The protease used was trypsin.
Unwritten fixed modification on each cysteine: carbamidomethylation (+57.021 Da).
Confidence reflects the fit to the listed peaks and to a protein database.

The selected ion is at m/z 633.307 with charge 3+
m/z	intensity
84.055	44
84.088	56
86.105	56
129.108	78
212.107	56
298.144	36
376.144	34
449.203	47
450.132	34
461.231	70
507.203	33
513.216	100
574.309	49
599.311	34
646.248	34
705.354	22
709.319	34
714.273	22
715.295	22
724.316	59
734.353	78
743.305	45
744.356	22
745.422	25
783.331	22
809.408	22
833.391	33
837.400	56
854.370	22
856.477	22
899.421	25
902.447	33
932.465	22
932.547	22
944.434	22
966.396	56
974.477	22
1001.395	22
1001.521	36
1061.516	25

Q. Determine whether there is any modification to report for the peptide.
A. Yes, the peptide is modified: oxidation on M1.

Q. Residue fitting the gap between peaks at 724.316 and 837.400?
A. For a gap of 113.084, the match is leucine or isoleucine (L/I), with residue mass 113.084.

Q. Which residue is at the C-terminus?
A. K (lysine).

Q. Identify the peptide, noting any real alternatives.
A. M[Oxidation]DIHPNLEVVCLENAK
Reliability: confident

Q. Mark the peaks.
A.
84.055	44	none
84.088	56	none
86.105	56	none
129.108	78	none
212.107	56	none
298.144	36	none
376.144	34	b3+
449.203	47	b4-CH4SO+
450.132	34	none
461.231	70	y4+
507.203	33	none
513.216	100	b4+
574.309	49	y5+
599.311	34	none
646.248	34	none
705.354	22	none
709.319	34	none
714.273	22	none
715.295	22	none
724.316	59	b6+
734.353	78	y6+
743.305	45	none
744.356	22	none
745.422	25	none
783.331	22	none
809.408	22	y14-H2O++
833.391	33	y7+
837.400	56	b7+
854.370	22	none
856.477	22	none
899.421	25	none
902.447	33	none
932.465	22	y8+
932.547	22	none
944.434	22	none
966.396	56	b8+
974.477	22	none
1001.395	22	none
1001.521	36	none
1061.516	25	y9+

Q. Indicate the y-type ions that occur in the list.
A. y4, y5, y6, y7, y8 and y9.

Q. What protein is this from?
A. NifU family protein (AA973_06865, A0A086RRN0, Helicobacter pylori), residues 69 to 84 (other genes whose proteins hold it: 5).

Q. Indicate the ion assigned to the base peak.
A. m/z 513.216 is assigned as b4+, that is, the first 4 residues (MDIH), charge 1+.